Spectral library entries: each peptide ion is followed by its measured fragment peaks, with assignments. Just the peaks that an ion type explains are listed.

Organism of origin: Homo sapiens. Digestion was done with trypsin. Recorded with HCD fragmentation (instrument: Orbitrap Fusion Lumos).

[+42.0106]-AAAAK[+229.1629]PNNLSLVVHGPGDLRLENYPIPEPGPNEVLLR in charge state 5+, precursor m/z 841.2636
110.070	17	immonium H
136.075	15	immonium Y
155.081	5	int. GP
175.118	13	y(1)
185.091	15	b(2)
199.107	22	int. PE-CO
212.102	7	int. PN
227.102	26	int. PE
230.169	39	whole tag
256.129	21	b(3)
326.145	12	int. PNN
327.165	9	b(4)
401.287	14	y(3)
420.751	24	y(7)++
429.302	20	int. AK[+229.1629]
439.229	7	int. PNNL
449.262	5	y(8)++
497.788	94	y(9)++
500.347	29	y(4)
526.261	4	int. PNNLS
561.826	21	b(9)++
596.342	6	b(10)-H2O++
610.838	7	y(11)++
629.395	11	y(5)
656.431	8	a(5)
684.424	73	b(5)
743.440	16	y(6)
829.479	7	b(14)++
829.982	10	b(14)++ 13C
857.992	7	b(15)++
858.490	12	b(15)++ 13C
870.484	17	b(23)+++
870.819	35	b(23)+++ 13C
897.515	43	y(8)
924.841	23	b(24)+++
925.173	50	b(24)+++ 13C
957.192	8	b(25)+++
957.523	22	b(25)+++ 13C
977.547	8	y(9)-NH3
992.542	10	b(18)++
994.569	100	y(9)
994.873	7	b(26)+++
1009.560	6	b(8)
1045.051	7	y(18)-NH3++
1110.115	5	y(19)++
1122.651	6	b(9)
1123.628	7	y(10)
1191.670	6	b(10)-H2O
1209.680	9	b(10)
1220.663	44	y(11)
1305.730	5	b(11)-NH3
1322.756	7	b(11)
1421.824	7	b(12)
1520.902	8	b(13)
Certainty: 0.99

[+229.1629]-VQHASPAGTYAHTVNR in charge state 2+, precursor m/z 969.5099
110.071	9	immonium H
175.118	18	y(1)
209.104	8	int. HA
230.169	64	whole tag
272.135	7	y(2)-NH3
301.243	39	a(1)
329.238	68	b(1)
429.302	10	a(2)
457.296	89	b(2)
489.279	8	y(4)
530.791	7	b(9)-H2O++
566.359	30	a(3)
594.355	60	b(3)
609.310	6	y(5)-NH3
637.393	15	a(4)
656.842	13	b(11)++
665.393	53	b(4)
697.367	8	y(6)
724.424	7	a(5)
725.375	8	b(12)++
752.423	47	b(5)
766.893	17	b(13)-H2O++
775.899	7	b(13)++
796.393	14	y(15)-H2O++
796.882	8	y(15)-NH3++
825.426	8	b(14)++
882.445	8	b(15)++
920.511	7	b(7)
960.501	34	p-H2O++
1018.508	13	y(9)
1169.578	9	y(11)-NH3
1186.592	100	y(11)
1241.646	10	b(10)
1273.626	75	y(12)
1312.678	15	b(11)
1344.659	64	y(13)
1481.723	41	y(14)
1609.778	23	y(15)
Certainty: 0.99

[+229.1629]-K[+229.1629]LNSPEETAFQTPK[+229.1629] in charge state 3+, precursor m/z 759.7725
120.081	8	immonium F
227.104	4	int. PE
230.171	52	whole tag
237.168	5	y(2)++
376.279	38	y(1)
407.785	9	b(3)++
442.295	6	b(4)-H2O++
451.302	17	b(4)++
473.332	100	y(2)
564.349	27	b(6)++
574.382	30	y(3)
587.434	10	b(1)
628.872	55	b(7)++
670.392	27	b(8)-H2O++
670.881	4	b(8)-NH3++
679.397	46	b(8)++
685.415	10	y(4)-NH3
700.523	5	b(2)
702.433	18	y(4)
705.911	16	b(9)-H2O++
714.916	56	b(9)++
753.775	7	p-H2O+++
754.113	13	p-NH3+++
788.449	17	b(10)++
814.559	11	b(3)
849.512	20	y(5)
852.479	14	b(11)++
901.597	13	b(4)
920.556	14	y(6)
1021.601	10	y(7)
1256.726	5	b(7)
Certainty: 0.99

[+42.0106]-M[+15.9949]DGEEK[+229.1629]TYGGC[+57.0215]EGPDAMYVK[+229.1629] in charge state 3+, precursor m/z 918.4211
133.044	7	immonium C(cam)
136.075	20	immonium Y
187.071	7	int. GE
190.053	42	b(1)
213.087	19	int. PD
230.170	65	whole tag
270.108	22	int. GPD
284.089	7	int. DGE-H2O
284.123	23	int. EGP
290.081	13	int. C[+57.0215]E
302.097	10	int. DGE
341.147	8	int. GPDA
362.102	10	b(3)
376.276	87	y(1)
475.344	68	y(2)
487.311	8	int. EK[+229.1629]
638.407	100	y(3)
769.448	51	y(4)
840.483	32	y(5)
913.440	14	b(6)-CH4SO
955.507	12	y(6)
977.447	19	b(6)
1052.554	27	y(7)
1078.491	11	b(7)
1109.579	18	y(8)
Certainty: 0.99